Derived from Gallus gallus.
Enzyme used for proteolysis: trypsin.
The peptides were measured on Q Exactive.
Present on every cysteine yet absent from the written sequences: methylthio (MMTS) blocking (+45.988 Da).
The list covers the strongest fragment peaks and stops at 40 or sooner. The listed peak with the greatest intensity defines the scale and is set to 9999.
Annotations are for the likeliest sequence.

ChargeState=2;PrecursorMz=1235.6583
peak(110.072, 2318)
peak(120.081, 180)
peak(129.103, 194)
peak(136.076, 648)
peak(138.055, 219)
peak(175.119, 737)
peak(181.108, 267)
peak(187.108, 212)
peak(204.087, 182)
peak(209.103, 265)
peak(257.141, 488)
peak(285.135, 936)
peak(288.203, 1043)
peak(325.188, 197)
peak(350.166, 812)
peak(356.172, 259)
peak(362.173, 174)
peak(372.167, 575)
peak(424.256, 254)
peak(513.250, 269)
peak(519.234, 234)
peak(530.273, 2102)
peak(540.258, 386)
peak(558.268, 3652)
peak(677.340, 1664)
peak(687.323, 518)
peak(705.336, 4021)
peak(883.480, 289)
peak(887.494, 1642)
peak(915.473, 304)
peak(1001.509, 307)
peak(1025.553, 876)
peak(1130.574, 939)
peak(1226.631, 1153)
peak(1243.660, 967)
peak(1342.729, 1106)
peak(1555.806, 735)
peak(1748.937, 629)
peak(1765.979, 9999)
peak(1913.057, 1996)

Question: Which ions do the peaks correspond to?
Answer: y1 +R 175.119 | y2 +I 288.203 | y8 887.494 | y10 +QD 1130.574 | y11 +I 1243.660 | y12 +V 1342.729 | y16 1765.979 | y16++ 883.480 | y17 +F 1913.057 | y18++ +H 1025.553 | b2 +SV 187.108 | b3 +Y 350.166 | b5 +AH 558.268 | b6 +F 705.336 | b8 +PI 915.473 | y16-NH3 1748.937 | b5-H2O 540.258 | b6-H2O 687.323 | a5 530.273 | a6 677.340 | int. AH-CO 181.108 | int. AH 209.103 | int. HF-CO 257.141 | int. HF 285.135 | int. PIN 325.188 | int. AHF 356.172 | int. YAH 372.167 | int. PINV 424.256 | int. YAHF 519.234 | Imm-H 110.072 | Imm-F 120.081 | Imm-Y 136.076

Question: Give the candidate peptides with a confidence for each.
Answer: SVYAHFPINVVIQDNGSLVEIR, confident, 99%